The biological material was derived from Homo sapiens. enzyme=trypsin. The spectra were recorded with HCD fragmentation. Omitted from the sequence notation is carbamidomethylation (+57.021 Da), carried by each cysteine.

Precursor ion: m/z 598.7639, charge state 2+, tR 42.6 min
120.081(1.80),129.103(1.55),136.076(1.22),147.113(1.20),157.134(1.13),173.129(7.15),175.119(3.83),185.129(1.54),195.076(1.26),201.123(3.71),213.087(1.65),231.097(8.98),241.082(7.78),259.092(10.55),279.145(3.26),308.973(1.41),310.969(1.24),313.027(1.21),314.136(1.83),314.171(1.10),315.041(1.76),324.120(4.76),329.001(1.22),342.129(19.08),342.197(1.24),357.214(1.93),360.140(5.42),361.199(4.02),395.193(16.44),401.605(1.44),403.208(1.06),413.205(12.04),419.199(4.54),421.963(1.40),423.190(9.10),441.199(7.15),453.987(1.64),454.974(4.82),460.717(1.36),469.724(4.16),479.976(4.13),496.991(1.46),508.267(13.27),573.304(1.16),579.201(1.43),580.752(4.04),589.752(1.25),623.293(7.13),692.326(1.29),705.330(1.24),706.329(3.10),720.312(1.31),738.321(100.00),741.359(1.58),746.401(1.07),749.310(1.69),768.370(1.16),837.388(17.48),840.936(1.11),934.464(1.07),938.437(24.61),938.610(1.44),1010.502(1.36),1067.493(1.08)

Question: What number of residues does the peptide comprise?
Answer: Its length is 9 residues.

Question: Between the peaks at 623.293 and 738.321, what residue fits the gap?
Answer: Here the gap is 115.028, a match for asparagine (N) with deamidation with its residue mass of 115.027.

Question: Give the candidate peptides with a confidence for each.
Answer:
1) EETVN[Deamidated]DFWR [99%]

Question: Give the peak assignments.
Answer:
m/z 120.081: imm. F
m/z 173.129: int TV-CO
m/z 175.119: y1
m/z 201.123: int TV
m/z 231.097: a2
m/z 241.082: b2-H2O
m/z 259.092: b2
m/z 342.129: b3-H2O
m/z 360.140: b3
m/z 361.199: y2
m/z 419.199: y6++
m/z 441.199: b4-H2O
m/z 460.717: y7-H2O++
m/z 469.724: y7++
m/z 508.267: y3
m/z 623.293: y4
m/z 720.312: y5-H2O
m/z 738.321: y5
m/z 837.388: y6
m/z 938.437: y7